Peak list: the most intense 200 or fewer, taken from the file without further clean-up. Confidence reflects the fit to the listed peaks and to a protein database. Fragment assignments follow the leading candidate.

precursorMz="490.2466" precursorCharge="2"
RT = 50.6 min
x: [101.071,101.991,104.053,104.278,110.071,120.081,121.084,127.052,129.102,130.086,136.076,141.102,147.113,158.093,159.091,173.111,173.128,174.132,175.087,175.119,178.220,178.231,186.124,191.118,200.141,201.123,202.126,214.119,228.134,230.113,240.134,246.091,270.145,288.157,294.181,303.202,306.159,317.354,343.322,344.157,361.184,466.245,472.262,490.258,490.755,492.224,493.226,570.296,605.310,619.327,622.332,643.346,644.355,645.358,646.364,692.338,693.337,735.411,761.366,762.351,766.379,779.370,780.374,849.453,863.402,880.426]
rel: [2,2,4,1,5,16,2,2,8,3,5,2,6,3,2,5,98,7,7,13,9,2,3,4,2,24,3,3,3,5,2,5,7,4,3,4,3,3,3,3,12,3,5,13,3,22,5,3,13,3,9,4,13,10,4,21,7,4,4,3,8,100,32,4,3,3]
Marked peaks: 104.053 = imm. M | 158.093 = y1-NH3 | 173.128 = a2 | 174.132 = a2 isotope | 175.119 = y1 | 201.123 = b2 | 202.126 = b2 isotope | 270.145 = b3-H2O | 288.157 = b3 | 344.157 = y3-NH3 | 361.184 = y3 | 492.224 = y4 | 493.226 = y4 isotope | 605.310 = y5 | 692.338 = y6 | 693.337 = y6 isotope | 761.366 = y7-H2O | 762.351 = y7-NH3 | 779.370 = y7 | 780.374 = y7 isotope
Top hit: SLSSLMGER (99%)
Modifications: none; Elemental formula: C39H70N12O15S; Monoisotopic mass: 978.4804 Da; Error: -1.8 ppm; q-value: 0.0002; Protein: Proton myo-inositol cotransporter (SLC2A13, Q96QE2); Protein positions: 15-23; Precursor neutral mass: 978.479 Da; Residues whose order the peaks leave open: S1-L2, G7-E8

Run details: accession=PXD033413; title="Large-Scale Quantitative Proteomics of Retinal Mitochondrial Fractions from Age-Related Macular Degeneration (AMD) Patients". Sample source (organism): Homo sapiens. Sample conditions: material: retinal pigment epithelium, organelle-enriched fraction; clinical group: early AMD (Minnesota Grading System stage 2). Peptides were produced with trypsin as the protease. Source instrument: Orbitrap Fusion Lumos.